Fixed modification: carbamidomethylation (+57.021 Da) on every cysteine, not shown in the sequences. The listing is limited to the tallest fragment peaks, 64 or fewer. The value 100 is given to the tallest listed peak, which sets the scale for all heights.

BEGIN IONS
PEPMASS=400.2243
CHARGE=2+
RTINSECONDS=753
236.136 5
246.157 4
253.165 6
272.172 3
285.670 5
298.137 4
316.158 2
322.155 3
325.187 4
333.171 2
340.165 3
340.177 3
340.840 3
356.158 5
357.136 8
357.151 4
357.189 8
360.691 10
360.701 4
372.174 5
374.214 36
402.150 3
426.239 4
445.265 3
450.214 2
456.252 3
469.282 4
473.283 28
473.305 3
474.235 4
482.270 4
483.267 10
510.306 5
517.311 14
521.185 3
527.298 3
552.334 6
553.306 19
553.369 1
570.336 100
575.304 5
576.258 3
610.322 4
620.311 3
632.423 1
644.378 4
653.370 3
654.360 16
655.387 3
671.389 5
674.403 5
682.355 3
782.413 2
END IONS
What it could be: {"QTPVQAR": 0.99}
Mods: none; Calculated monoisotopic mass: 798.4348 Da; Precursor error: -0.9 ppm; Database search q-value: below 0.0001; Protein: Penicillin-binding protein (CCNA_02190, A0A0H3CA22); Residues: 599-605
Explained peaks:
- y2, 246.16
- y3, 374.21
- y4, 473.28
- y5, 570.34
- y5^2, 285.67
- y6, 671.39
- b4, 426.24
- y3-NH3, 357.19
- y4-NH3, 456.25
- y5-NH3, 553.31
- y6-H2O, 653.37
- y6-NH3, 654.36
- internal PVQ, 325.19

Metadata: The sample comes from Caulobacter vibrioides NA1000. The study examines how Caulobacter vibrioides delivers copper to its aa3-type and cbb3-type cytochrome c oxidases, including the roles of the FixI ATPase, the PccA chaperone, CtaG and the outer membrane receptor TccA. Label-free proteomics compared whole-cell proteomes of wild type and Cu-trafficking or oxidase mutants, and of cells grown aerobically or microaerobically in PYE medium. Experimental condition: strain: NA1000; material: whole cells. The peptides result from digestion with trypsin. Acquisition was done on timsTOF Pro.